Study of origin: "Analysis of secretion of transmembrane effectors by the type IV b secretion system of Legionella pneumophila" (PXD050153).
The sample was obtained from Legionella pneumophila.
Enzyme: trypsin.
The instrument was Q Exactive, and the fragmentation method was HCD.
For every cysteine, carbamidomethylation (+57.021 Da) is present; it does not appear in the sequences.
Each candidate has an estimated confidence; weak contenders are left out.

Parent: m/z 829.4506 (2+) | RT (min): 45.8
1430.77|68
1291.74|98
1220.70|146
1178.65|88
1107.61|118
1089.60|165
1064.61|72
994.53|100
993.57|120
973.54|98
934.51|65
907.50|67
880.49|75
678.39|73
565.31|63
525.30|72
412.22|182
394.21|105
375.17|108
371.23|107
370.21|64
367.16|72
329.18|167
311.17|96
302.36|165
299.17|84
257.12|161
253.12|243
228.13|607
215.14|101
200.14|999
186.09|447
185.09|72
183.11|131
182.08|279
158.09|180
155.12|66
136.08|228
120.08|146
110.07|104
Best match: NLTTINIHSIIANAY
Reliability: 99%
Competing matches: none
Mods: none
Elemental formula: C74H120N20O23
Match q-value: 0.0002
Neutral mass: 1656.887 Da
Peptide ends: one end was not made by the enzyme
Peak labels: y1 at 182.08 | y2 at 253.12 | y3 at 367.16 | y13 at 1430.77 | b2 at 228.13 | b3 at 329.18 | b8 at 907.50 | b9 at 994.53 | b10 at 1107.61 | b11 at 1220.70 | b12 at 1291.74 | b3-H2O at 311.17 | b4-H2O at 412.22 | b5-H2O at 525.30 | b10-H2O at 1089.60 | a2 at 200.14 | internal-AN-CO at 158.09 | internal-AN at 186.09 | internal-LT at 215.14 | internal-ANA at 257.12 | internal-IAN at 299.17 | internal-IANA at 370.21 | imm H at 110.07 | imm Y at 136.08